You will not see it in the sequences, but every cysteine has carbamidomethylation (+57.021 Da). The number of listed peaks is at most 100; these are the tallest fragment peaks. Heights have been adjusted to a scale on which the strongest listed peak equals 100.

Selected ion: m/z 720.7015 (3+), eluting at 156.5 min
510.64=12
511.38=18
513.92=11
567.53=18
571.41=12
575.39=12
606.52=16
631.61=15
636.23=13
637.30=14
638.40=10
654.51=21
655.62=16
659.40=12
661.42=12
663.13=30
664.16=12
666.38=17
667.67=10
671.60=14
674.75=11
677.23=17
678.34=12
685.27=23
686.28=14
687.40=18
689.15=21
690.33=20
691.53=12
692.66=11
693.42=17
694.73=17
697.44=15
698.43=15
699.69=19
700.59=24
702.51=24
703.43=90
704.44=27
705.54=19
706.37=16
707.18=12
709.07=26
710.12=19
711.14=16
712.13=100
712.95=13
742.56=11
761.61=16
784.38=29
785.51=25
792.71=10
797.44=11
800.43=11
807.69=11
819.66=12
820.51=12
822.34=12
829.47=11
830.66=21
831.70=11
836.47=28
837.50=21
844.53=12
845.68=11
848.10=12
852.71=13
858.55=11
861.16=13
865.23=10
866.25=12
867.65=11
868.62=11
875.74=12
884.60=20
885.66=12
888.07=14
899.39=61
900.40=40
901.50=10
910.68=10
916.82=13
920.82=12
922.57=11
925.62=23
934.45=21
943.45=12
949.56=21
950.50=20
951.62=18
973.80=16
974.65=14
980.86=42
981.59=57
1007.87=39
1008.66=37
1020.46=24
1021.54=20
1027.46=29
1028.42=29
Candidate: FYDPLSLIALQDPETYFK
ID confidence: 0.99
Matched intensity: 17% | Backbone bonds with an ion: 10 of 17 | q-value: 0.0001 | Organism: Magallana gigas | Measured neutral mass: 2159.083 Da | Order not fixed by the main ion series: F1-P4, S6-L7, E14-F17
Peak annotations: 606.52 [y10^2], 636.23 [b5], 687.40 [y5], 784.38 [y6], 819.66 [y14^2], 836.47 [b7], 899.39 [y7], 900.40 [y7 isotope], 949.56 [b8], 1007.87 [b17^2], 1020.46 [b9], 1027.46 [y8]

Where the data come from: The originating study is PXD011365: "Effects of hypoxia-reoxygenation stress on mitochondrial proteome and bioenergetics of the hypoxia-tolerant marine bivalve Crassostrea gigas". Source organism: Magallana gigas. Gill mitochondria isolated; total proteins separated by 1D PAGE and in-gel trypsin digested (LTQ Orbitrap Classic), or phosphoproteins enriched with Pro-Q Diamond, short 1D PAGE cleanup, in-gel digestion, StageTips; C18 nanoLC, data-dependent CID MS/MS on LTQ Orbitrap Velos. Sample details: material: gill mitochondria; extract: phosphoprotein-enriched mitochondrial proteins. Peptides were generated by digestion with trypsin. Fragmentation by CID. Fragment m/z values are accurate only to about 0.5.